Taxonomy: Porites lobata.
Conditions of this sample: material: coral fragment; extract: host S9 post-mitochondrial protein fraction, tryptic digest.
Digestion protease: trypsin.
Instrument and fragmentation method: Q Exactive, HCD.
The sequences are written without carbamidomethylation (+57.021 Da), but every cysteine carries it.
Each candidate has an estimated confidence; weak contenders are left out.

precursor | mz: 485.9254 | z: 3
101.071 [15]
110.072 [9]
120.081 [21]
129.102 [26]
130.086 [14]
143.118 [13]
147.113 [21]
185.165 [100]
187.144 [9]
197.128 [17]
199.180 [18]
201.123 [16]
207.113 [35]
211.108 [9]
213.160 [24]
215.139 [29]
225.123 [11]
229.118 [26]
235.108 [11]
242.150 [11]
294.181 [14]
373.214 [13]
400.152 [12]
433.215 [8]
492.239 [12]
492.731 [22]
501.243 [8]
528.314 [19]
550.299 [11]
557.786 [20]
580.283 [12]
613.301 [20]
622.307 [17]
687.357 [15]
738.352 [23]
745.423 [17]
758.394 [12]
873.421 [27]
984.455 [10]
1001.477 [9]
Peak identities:
ion	m/z
y1+	147.113
y2+	294.181
y4+	550.299
y5+	687.357
y6+	758.394
y7+	873.421
y8+	1001.477
y8++	501.243
y9++	557.786
y10++	622.307
b2+	213.160
y1-H2O+	129.102
y1-NH3+	130.086
y8-NH3+	984.455
y8-H2O++	492.239
y8-NH3++	492.731
y10-H2O++	613.301
a2+	185.165
int. VE-CO	201.123
int. VE-H2O	211.108
int. VE	229.118
int. LQ	242.150
immonium Q	101.071
immonium H	110.072
immonium F	120.081
Possible sequences:
1) IVELQDAHQQFK (0.99)
Modifications: none
Theoretical neutral mass: 1454.7518 Da
Precursor mass error: +1.8 ppm
Cleavages seen: 9 of 11
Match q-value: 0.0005
Neutral mass: 1454.754 Da
Order not shown by the fragments: I1-V2